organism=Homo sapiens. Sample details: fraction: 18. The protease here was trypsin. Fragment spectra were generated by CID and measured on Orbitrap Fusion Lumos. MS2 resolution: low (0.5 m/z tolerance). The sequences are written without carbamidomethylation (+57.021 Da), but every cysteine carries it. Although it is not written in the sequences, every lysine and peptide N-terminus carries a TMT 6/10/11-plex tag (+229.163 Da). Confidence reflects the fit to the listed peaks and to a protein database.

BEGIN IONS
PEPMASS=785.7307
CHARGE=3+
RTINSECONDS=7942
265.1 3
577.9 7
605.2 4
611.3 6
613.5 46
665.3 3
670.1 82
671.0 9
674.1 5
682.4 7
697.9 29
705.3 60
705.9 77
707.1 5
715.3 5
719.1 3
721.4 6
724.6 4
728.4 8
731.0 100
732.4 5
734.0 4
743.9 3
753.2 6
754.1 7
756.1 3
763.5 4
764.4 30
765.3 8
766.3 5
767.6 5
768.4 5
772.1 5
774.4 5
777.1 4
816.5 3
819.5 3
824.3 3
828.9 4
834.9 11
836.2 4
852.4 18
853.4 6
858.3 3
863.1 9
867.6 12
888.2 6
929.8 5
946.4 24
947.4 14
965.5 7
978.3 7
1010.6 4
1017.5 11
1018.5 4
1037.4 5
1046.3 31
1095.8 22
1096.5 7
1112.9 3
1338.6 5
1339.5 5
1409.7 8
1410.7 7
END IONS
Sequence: NTPWPEAEAIAPQVGNDAVF - 0.90
Elemental formula: C104[13C]4H160N25[15N]O33 | Bonds covered: 10 of 19 | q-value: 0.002 | Source protein: Eukaryotic translation initiation factor 3 subunit L (EIF3L, Q9Y262) | Location: 109-128 | Organism: Homo sapiens | Observed mass: 2354.170 Da | Stretches of unproven order: N1-W4, P5-A9, G15-D17
Ion assignments:
265.1 → y2
613.5 → b9^2
670.1 → b10^2
705.3 → b11^2
721.4 → y7
728.4 → b4
754.1 → b12^2
867.6 → b14^2
946.4 → y9
947.4 → y9 isotope
1010.6 → b17^2
1017.5 → y10
1018.5 → y10 isotope
1046.3 → b18^2
1095.8 → b19^2
1338.6 → b10
1409.7 → b11
1410.7 → b11 isotope